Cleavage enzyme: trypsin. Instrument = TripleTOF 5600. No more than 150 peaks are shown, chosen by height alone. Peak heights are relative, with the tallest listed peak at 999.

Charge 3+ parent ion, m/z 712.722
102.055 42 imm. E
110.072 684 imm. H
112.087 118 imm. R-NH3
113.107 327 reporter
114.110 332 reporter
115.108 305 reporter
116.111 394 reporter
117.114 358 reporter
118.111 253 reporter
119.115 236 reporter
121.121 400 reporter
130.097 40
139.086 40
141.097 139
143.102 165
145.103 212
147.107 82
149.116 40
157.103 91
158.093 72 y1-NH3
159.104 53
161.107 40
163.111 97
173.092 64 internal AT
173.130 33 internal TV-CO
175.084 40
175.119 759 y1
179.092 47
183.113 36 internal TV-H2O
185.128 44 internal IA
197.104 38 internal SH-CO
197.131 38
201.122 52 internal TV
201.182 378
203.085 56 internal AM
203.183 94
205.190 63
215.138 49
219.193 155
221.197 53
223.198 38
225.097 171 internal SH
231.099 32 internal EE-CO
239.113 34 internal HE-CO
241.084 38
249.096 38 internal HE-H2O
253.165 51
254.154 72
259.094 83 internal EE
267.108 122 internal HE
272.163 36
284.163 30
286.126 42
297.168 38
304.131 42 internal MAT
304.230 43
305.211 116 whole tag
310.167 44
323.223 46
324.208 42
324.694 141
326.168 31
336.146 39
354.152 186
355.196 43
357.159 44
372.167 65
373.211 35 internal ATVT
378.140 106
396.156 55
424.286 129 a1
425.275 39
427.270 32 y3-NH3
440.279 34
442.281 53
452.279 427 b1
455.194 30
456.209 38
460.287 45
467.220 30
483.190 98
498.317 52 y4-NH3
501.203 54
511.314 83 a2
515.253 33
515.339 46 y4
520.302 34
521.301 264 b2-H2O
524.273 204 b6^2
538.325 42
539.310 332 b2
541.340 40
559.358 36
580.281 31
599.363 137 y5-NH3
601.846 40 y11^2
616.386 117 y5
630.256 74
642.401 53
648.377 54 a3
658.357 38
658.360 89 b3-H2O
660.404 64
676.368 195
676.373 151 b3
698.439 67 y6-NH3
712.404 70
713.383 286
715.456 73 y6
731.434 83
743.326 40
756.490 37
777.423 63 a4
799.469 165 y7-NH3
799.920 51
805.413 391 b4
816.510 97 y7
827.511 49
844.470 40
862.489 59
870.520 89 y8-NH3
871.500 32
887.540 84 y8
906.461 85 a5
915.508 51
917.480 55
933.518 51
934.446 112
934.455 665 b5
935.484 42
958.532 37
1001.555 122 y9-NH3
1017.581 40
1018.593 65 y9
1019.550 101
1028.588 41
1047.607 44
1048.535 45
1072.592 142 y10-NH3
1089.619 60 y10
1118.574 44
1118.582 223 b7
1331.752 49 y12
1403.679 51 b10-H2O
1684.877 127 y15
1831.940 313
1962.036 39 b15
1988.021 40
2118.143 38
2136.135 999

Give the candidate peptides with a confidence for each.
[+304.2054]-FSHEEIAMATVTALRR (99%)